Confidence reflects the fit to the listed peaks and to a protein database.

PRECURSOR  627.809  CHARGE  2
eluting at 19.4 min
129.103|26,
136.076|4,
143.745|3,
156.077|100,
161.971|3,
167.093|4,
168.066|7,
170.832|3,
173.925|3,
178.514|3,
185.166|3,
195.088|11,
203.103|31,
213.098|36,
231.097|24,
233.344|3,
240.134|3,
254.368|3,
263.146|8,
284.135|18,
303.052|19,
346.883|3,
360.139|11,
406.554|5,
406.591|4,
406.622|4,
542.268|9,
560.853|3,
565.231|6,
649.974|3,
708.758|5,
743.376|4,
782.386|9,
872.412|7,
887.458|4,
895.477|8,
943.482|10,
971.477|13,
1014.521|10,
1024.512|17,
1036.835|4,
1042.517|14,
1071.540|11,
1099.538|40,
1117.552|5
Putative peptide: TEELNREVAGH (0.99)
Modifications: none
Molecular formula: C51H83N17O20
Monoisotopic mass: 1253.6000 Da
Bonds covered: 7 of 10
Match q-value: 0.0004
Precursor neutral mass: 1253.603 Da
Explained peaks:
* 156.08 = y1
* 195.09 = y2-H2O
* 203.10 = a2
* 213.10 = y2
* 231.10 = b2
* 284.14 = y3
* 360.14 = b3
* 782.39 = y7
* 872.41 = b7
* 895.48 = y8
* 943.48 = a8
* 971.48 = b8
* 1014.52 = a9
* 1024.51 = y9
* 1042.52 = b9
* 1071.54 = a10
* 1099.54 = b10

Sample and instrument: Sample origin: Homo sapiens. Human gut organoids were induced to form enteroendocrine cells by transient NEUROG3 expression to map the hormones and peptides these cells secrete. Conditioned media from forskolin-stimulated organoids were split by a 10 kDa filter, and the endogenous peptide filtrate was analysed by LC-MS. Ileal enteroendocrine organoid secretomes are compared with control organoids in triplicate. Conditions of this sample: material: organoid conditioned medium; treatment: forskolin; dose: 10 µM; time: 24 h secretion after 5 days differentiation; extract: 10 kDa filtrate, endogenous peptides. Enzyme used for proteolysis: trypsin. MS/MS on Q Exactive HF, fragmentation by HCD.